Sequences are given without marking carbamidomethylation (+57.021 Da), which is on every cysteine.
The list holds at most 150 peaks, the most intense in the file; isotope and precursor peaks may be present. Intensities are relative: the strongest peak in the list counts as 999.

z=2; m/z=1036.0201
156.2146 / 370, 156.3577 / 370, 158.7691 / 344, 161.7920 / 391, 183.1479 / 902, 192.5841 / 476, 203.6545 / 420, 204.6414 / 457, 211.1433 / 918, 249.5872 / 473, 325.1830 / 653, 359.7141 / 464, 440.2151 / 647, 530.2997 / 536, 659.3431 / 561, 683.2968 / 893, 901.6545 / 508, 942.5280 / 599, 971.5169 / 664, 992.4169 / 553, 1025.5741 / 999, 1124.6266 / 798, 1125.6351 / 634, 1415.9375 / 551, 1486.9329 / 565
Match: [Delta:H(2)C(2)]-IANDNESLVM[Oxidation]ALVENIQR (0.40)
Annotation: y_9-CH4SO = 1025.5741, b_2 = 211.1433, a_2 = 183.1479, b_6 = 683.2968, b_3 = 325.1830, b_4 = 440.2151, y_8 = 942.5280, y_5 = 659.3431, y_4 = 530.2997

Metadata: Species of origin: Flavobacterium johnsoniae UW101. Conditions of this sample: strain: UW101; material: soluble fraction; extract: SDS-PAGE gel bands, trypsin digest. Enzyme used for proteolysis: trypsin. Note that the instrument was Orbitrap Fusion Lumos.